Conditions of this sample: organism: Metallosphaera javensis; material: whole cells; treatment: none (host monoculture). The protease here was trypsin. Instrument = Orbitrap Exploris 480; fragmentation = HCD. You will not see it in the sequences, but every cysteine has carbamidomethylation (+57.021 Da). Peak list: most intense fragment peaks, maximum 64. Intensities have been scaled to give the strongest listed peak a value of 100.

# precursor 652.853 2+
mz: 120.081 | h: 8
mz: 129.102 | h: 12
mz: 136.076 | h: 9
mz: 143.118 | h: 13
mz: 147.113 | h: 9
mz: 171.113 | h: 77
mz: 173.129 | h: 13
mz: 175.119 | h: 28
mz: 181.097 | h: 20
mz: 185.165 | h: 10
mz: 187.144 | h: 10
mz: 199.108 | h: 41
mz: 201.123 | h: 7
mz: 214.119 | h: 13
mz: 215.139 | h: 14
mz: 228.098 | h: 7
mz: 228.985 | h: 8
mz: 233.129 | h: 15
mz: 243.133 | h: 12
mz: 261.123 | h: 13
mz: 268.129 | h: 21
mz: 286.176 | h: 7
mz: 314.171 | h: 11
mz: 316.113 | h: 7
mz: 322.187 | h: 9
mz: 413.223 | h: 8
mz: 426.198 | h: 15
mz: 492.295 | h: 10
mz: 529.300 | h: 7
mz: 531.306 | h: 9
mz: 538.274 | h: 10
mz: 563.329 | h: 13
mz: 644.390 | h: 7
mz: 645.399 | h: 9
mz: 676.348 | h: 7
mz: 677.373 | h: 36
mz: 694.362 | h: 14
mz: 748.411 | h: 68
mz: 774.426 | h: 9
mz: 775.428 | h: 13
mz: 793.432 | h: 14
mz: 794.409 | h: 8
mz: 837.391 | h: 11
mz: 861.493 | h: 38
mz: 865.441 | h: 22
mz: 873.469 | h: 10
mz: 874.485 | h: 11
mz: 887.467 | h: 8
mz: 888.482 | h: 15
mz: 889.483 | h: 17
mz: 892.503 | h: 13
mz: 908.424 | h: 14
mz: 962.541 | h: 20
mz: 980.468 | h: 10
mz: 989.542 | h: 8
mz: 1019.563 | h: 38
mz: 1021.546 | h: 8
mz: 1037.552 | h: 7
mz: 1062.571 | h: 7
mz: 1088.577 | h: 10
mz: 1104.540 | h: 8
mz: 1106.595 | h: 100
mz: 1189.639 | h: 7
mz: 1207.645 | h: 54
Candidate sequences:
  PTSGTLANAAVFR 70%
  PTSGTIANAAVFR 25%
Peak assignments (first sequence): 120.081 = immonium F, 171.113 = a(2), 175.119 = y(1), 181.097 = b(2)-H2O, 187.144 = internal TL-CO, 199.108 = b(2), 215.139 = internal TL, 268.129 = b(3)-H2O, 286.176 = internal TLA, 322.187 = y(2), 426.198 = b(5)-H2O, 492.295 = y(4), 563.329 = y(5), 677.373 = y(6), 748.411 = y(7), 861.493 = y(8), 962.541 = y(9), 1019.563 = y(10), 1088.577 = y(11)-H2O, 1106.595 = y(11), 1189.639 = y(12)-H2O, 1207.645 = y(12)